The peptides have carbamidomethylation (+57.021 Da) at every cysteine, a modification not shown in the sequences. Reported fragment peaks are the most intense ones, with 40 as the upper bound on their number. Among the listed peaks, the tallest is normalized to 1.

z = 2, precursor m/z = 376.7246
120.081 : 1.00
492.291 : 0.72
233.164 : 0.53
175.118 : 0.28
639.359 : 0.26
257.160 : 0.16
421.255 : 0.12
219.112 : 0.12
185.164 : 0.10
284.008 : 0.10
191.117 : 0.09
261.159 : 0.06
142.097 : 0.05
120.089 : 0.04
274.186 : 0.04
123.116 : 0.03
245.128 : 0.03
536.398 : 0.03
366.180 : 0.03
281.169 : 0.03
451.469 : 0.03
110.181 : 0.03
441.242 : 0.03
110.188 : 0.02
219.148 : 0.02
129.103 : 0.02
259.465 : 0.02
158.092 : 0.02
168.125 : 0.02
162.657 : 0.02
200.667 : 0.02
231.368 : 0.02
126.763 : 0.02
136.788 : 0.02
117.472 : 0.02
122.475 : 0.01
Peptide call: LFAFVR
Confidence: firm
Alternative assignments: none
PTMs: none; Chemical formula: C38H57N9O7; Calculated monoisotopic mass: 751.4381 Da; Cleavages seen: 5 of 5; Source protein: Coactosin-like protein (COTL1, Q14019); Position in protein: 58-63; Taxon: Homo sapiens; Neutral mass: 751.435 Da; Residues the ladder does not order: none
Annotated peaks: y1 +R 175.118 | y2 +V 274.186 | y3 +F 421.255 | y4 +A 492.291 | y5 +F 639.359 | b2 +LF 261.159 | y1-NH3 158.092 | y2-NH3 257.160 | a2 233.164 | internal FA-CO 191.117 | internal FA 219.112 | internal FAF 366.180 | imm(F) 120.081

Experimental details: The sample comes from Homo sapiens. The proteins underwent trypsin digestion. Which fragmentation method? HCD.